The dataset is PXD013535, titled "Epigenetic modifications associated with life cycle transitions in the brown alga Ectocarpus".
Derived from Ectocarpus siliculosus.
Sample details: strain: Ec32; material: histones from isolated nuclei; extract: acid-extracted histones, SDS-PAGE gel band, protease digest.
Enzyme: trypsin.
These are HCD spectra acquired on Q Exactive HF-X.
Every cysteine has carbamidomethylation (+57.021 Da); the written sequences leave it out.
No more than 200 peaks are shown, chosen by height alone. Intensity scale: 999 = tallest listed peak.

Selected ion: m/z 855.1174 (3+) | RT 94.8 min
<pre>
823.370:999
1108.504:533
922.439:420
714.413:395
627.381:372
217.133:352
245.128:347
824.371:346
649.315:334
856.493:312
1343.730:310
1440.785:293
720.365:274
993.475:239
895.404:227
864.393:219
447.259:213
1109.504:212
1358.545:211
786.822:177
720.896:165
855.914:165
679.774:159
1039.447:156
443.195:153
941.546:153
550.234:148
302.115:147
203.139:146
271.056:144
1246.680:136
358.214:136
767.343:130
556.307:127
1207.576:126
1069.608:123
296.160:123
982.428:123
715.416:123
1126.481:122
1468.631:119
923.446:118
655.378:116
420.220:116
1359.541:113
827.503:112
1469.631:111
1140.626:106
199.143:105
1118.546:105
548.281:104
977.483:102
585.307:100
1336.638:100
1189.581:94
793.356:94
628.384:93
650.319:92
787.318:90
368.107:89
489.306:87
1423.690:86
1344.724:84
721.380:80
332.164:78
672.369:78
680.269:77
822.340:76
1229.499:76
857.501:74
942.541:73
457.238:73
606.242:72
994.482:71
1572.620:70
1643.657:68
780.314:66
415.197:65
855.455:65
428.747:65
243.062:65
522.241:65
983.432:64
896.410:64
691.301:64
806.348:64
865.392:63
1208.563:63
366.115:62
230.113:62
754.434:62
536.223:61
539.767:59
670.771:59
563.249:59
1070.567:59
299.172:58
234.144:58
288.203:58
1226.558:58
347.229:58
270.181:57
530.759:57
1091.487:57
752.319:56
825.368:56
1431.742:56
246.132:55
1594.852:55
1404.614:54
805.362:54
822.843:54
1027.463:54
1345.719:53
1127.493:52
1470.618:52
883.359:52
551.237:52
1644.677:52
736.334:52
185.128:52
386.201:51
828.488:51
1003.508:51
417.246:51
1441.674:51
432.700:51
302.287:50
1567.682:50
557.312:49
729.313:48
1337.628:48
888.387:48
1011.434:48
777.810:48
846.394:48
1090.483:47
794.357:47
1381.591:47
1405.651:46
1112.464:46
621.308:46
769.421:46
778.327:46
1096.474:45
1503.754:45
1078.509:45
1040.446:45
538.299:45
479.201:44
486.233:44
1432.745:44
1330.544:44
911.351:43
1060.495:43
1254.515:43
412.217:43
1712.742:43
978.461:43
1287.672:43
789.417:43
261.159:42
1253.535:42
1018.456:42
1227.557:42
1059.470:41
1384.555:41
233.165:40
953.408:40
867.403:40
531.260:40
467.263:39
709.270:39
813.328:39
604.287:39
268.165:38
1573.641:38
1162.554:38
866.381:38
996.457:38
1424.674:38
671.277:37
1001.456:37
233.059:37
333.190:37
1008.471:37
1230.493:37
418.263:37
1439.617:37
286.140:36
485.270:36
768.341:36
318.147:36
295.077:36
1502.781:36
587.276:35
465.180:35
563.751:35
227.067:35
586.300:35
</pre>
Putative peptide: VVAGASAVVFCASGFAQNLSPIERL (confidence 99%)
Modified residues: only the fixed ones
Mass error: +1.5 ppm
Explained intensity: 13%
Backbone bonds with an ion: 16 of 24
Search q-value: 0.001
From protein: NAD(P)-binding domain-containing protein (Esi_0120_0054, D7FIH3)
Position in protein: 651-675
Neutral mass: 2562.330 Da
Termini: one end was not made by the enzyme
Peaks accounted for: 714.413 (y6) | 627.381 (y5) | 941.546 (y8) | 556.307 (b7) | 1069.608 (y9) | 715.416 (y6 M+1) | 655.378 (b8) | 827.503 (y7) | 1140.626 (y10) | 199.143 (b2) | 628.384 (y5 M+1) | 1423.690 (b15) | 942.541 (y8 M+1) | 754.434 (b9) | 288.203 (y2) | 270.181 (b3) | 1431.742 (y13) | 417.246 (y3) | 557.312 (b7 M+1) | 538.299 (b7-H2O) | 1432.745 (y13 M+1) | 467.263 (b6-H2O) | 485.270 (b6) | 1502.781 (y14)